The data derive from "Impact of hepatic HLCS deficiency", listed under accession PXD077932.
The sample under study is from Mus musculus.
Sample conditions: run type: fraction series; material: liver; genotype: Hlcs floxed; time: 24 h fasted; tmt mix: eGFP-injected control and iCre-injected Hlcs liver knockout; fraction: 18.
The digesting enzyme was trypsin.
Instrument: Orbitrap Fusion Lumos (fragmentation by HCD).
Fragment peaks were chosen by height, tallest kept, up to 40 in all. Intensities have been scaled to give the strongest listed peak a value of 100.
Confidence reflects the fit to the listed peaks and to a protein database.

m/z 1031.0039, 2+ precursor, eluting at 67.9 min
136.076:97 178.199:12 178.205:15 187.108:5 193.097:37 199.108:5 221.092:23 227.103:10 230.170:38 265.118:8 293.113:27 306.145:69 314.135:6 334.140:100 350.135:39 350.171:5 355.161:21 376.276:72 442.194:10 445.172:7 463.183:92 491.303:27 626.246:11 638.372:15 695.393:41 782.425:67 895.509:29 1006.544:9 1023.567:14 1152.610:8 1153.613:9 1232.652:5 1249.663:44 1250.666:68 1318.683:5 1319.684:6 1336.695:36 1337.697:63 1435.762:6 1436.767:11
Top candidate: (+42.01)-AGYEYVSPEQLSGFDK(+229.16)
Confidence in the match: 99%
Mass error: -0.4 ppm; Share of listed intensity explained: 91%; Backbone bonds with an ion: 13 of 15; Neutral mass: 2059.993 Da
Explained peaks: 376.276 -> y1; 491.303 -> y2; 638.372 -> y3; 695.393 -> y4; 782.425 -> y5; 895.509 -> y6; 1023.567 -> y7; 1152.610 -> y8; 1249.663 -> y9; 1336.695 -> y10; 1435.762 -> y11; 334.140 -> b3; 463.183 -> b4; 626.246 -> b5; 1006.544 -> y7-NH3; 1318.683 -> y10-H2O; 445.172 -> b4-H2O; 306.145 -> a3; 187.108 -> int VS; 193.097 -> int GY-CO; 199.108 -> int PE-CO; 221.092 -> int GY; 227.103 -> int PE; 265.118 -> int YE-CO; 293.113 -> int YE; 314.135 -> int SPE; 350.135 -> int GYE; 350.171 -> int YVS; 355.161 -> int PEQ; 442.194 -> int SPEQ; 136.076 -> Imm-Y; 230.170 -> intact tag; 1153.613 -> y8 iso1; 1250.666 -> y9 iso1; 1319.684 -> y10-H2O iso1